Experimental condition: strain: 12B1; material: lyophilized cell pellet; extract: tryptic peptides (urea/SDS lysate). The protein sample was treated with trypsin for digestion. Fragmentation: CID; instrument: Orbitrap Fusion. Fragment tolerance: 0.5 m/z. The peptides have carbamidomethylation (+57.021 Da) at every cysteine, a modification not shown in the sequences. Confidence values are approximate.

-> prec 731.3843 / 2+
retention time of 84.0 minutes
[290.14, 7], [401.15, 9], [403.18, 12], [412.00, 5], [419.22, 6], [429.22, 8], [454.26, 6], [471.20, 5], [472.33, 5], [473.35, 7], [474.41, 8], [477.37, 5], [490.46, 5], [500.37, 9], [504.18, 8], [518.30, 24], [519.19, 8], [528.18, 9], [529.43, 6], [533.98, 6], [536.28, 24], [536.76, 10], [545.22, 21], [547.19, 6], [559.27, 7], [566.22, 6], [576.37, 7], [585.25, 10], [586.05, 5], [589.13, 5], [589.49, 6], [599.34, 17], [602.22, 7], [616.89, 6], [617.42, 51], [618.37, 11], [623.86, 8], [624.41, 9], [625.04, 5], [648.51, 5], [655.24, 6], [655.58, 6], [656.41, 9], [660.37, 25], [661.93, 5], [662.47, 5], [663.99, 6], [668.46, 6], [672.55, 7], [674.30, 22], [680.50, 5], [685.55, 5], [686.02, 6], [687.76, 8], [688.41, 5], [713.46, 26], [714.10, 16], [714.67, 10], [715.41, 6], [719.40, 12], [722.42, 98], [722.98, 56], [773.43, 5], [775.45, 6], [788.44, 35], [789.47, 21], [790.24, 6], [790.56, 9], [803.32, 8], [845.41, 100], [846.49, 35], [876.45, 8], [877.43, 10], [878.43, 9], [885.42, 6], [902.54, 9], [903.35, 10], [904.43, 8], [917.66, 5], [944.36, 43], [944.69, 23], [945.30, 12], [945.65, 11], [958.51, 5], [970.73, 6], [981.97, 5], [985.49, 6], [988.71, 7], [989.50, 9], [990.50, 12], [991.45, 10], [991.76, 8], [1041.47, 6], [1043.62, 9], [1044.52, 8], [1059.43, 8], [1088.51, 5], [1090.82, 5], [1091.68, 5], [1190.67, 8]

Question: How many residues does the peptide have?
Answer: A total of 15 residues.

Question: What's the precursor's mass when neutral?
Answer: The value is 1460.754 Da, the product of (m/z − 1.00728) and 2.

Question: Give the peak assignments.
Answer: 290.14 [y2]; 403.18 [y3]; 474.41 [y4]; 545.22 [y5]; 660.37 [y6]; 788.44 [y8]; 845.41 [y9]; 944.36 [y10]; 1043.62 [y11]; 1190.67 [y12]; 419.22 [b4]; 518.30 [b5]; 617.42 [b6]; 674.30 [b7]; 917.66 [b10]; 1059.43 [b12]; 401.15 [b4-H2O]; 500.37 [b5-H2O]; 599.34 [b6-H2O]; 656.41 [b7-H2O]; 1041.47 [b12-H2O]; 589.49 [a6]; 713.46 [b8-H2O or y7-H2O]; 722.42 [p-H2O++]; 519.19 [b5 M+1]; 618.37 [b6 M+1]; 789.47 [y8 M+1]; 846.49 [y9 M+1]

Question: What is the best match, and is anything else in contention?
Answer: LASFVVGGADAAIDR
Conf.: confident, 99%

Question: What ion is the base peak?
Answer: Ion y9 is the peak at m/z 845.41: the last 9 residues (GGADAAIDR), charge 1+.

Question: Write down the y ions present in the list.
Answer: y2, y3, y4, y5, y6, y8, y9, y10, y11 and y12.